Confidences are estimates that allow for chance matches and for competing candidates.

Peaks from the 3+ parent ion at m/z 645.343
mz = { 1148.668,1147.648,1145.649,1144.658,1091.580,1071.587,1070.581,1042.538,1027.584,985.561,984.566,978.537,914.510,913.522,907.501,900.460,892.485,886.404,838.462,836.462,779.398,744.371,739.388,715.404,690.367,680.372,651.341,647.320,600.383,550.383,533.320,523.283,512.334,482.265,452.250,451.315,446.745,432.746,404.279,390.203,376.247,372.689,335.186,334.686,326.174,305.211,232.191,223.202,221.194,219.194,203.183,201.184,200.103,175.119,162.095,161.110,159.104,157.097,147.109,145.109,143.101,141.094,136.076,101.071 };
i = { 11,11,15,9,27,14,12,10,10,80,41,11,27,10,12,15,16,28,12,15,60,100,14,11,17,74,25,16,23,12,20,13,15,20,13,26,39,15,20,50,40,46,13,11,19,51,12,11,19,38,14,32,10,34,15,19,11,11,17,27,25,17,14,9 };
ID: (itraq8)-M(ox)AQQIAAGVPPEM(ox)VR
Estimated confidence: 0.99
Other contenders: none in contention
Formula: C75[13C]7H140N23[15N]O25S2 | Theoretical neutral mass: 1933.0068 Da | Matched intensity: 39% | Protein match: O-acetylhomoserine (PHATRDRAFT_50964, B7G117) | Protein positions: 405-419 | Organism: Phaeodactylum tricornutum | Precursor neutral mass: 1933.007 Da | Residues whose order the peaks leave open: P11-V14
Assigned peaks:
- y6, 744.371
- y6-64, 680.372
- b4, 779.398
- whole tag, 305.211
- y6^2+, 372.689
- y1, 175.119
- b8, 1091.580
- b3, 651.341
- y5, 647.320
- b5, 892.485
- y8, 900.460
- y8-64, 836.462
- b2, 523.283
- b1, 452.250
- y9-64, 907.501
- y10-64, 978.537
- b4-64, 715.404
- internal AAG, 200.103
- y10, 1042.538
- b8-64, 1027.584
- imm(Q), 101.071

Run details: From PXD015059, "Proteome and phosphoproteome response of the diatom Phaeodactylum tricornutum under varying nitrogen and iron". The sample analysed here came from Phaeodactylum tricornutum. Experimental condition: material: cells. The proteins were cleaved with trypsin. These spectra were measured on LTQ Orbitrap Velos.